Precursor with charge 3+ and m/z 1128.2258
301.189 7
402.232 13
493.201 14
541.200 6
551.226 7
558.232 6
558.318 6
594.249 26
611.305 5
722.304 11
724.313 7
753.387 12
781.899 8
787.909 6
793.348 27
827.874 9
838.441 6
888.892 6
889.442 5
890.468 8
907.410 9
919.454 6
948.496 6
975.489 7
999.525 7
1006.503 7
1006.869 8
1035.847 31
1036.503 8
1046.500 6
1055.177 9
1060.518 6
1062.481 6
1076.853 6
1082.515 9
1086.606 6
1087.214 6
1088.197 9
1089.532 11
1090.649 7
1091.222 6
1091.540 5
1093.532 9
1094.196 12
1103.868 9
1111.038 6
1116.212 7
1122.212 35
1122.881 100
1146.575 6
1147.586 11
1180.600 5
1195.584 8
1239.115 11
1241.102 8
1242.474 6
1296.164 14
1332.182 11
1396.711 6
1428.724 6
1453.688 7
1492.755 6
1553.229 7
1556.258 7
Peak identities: 787.91 [y13^2], 1082.52 [y18^2], 1195.58 [y20^2 +II], 1239.12 [y21^2 +S], 1035.85 [y27^3], 493.20 [b4], 594.25 [b5 +T], 722.30 [b6 +Q], 793.35 [b7 +A], 1089.53 [b10-17], 1122.21 [precursor-18^3]
Candidates:
  NYNTTQALSIIEAEMEATPERDEILDFIR (90%)
PTMs: none; Chemical formula: C146H232N38O52S; Calculated mass: 3381.6399 Da; Matched intensity: 28%; Bonds covered: 9 of 28; Order not shown by the fragments: N1-Y2, N3-T4, E12-E16, A17-R29

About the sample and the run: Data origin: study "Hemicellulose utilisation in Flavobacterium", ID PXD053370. The sample was prepared from Flavobacterium sp. F52. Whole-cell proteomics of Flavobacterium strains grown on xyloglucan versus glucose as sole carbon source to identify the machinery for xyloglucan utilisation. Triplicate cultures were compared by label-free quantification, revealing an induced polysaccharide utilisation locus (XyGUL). Proteins were proteolysed with trypsin. MS used: Orbitrap Fusion.